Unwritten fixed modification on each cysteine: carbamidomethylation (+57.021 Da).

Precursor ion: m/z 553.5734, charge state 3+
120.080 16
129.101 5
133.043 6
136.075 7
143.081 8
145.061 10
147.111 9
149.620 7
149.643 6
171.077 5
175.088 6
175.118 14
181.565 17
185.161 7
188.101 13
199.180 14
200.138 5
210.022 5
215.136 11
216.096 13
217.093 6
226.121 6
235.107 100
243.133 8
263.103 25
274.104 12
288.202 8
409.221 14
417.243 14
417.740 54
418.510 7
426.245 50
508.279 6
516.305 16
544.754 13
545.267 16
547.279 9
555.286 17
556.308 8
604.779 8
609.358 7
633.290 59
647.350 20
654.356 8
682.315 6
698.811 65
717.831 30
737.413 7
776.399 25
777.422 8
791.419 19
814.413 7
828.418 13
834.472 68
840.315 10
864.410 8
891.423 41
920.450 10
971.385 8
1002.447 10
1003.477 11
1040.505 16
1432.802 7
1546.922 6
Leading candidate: DFMGCQEHVEPGPR
Assignment confidence: 99%
Calculated monoisotopic mass: 1657.6977 Da | Mass error: +0.4 ppm | Matched intensity: 39% | Cleavages seen: 9 of 13 | Precursor neutral mass: 1657.698 Da | Residues the ladder does not order: D1-F2, C5-Q6, P11-P13
What each peak is:
* 235.107 = a2
* 698.811 = y12 2+
* 633.290 = y11 2+
* 426.245 = y4
* 263.103 = b2
* 791.419 = y7
* 555.286 = y5
* 120.080 = imm F
* 175.118 = y1
* 409.221 = y4-NH3
* 920.450 = y8
* 654.356 = y6
* 604.779 = y10 2+
* 133.043 = imm C(cam)

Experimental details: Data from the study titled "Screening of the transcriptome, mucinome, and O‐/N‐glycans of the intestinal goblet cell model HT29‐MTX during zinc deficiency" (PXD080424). Biological source: Homo sapiens. Digestion enzyme: trypsin. Mass spectrometer Orbitrap Eclipse, fragmentation HCD.